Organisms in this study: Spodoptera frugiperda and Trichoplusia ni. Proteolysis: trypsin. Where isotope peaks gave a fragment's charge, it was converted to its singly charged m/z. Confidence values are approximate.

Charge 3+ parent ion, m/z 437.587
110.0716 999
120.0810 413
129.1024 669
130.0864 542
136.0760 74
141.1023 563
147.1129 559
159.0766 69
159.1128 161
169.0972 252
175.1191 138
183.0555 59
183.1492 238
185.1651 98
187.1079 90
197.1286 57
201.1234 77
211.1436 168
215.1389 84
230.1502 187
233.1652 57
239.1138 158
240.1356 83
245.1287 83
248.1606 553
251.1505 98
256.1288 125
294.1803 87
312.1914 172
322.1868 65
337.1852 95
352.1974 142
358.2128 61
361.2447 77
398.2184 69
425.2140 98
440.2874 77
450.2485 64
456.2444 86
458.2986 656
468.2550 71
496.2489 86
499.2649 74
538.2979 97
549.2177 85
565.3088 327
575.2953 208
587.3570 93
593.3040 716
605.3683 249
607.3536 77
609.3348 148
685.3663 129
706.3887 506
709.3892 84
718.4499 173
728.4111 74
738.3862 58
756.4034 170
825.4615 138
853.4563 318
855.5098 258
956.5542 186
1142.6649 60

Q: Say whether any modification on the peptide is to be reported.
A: No modification to report.

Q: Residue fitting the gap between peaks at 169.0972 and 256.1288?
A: The separation is 87.0316, consistent with serine (S) at residue mass 87.0320.

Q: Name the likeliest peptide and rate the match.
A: PASVTHLFPLTK, 99%

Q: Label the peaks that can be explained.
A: 147.1129 = y1; 248.1606 = y2; 361.2447 = y3; 458.2986 = y4; 605.3683 = y5; 718.4499 = y6; 855.5098 = y7; 956.5542 = y8; 1142.6649 = y10; 607.3536 = y11++; 169.0972 = b2; 256.1288 = b3; 456.2444 = b5; 593.3040 = b6; 706.3887 = b7; 853.4563 = b8; 129.1024 = y1-H2O; 130.0864 = y1-NH3; 230.1502 = y2-H2O; 440.2874 = y4-H2O; 587.3570 = y5-H2O; 294.1803 = y5-H2O++; 337.1852 = b4-H2O; 575.2953 = b6-H2O; 141.1023 = a2; 565.3088 = a6; 825.4615 = a8; 159.0766 = internal AS; 159.1128 = internal SV-CO; 183.1492 = internal PL-CO; 187.1079 = internal SV; 197.1286 = internal LT-H2O; 201.1234 = internal VT; 211.1436 = internal PL; 215.1389 = internal LT; 239.1138 = internal TH; 245.1287 = internal FP; 251.1505 = internal HL; 312.1914 = internal PLT; 352.1974 = internal THL; 358.2128 = internal LFP; 398.2184 = internal HLF; 425.2140 = internal SVTH; 499.2649 = internal THLF; 110.0716 = Imm-H; 120.0810 = Imm-F

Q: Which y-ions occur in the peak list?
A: y1, y2, y3, y4, y5, y6, y7, y8, y10 and y11.

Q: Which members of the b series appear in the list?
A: b2, b3, b5, b6, b7 and b8.

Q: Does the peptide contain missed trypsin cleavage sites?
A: No missed sites.

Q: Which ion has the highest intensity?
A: The ion at m/z 110.0716 is Imm-H, corresponding to the immonium ion of histidine.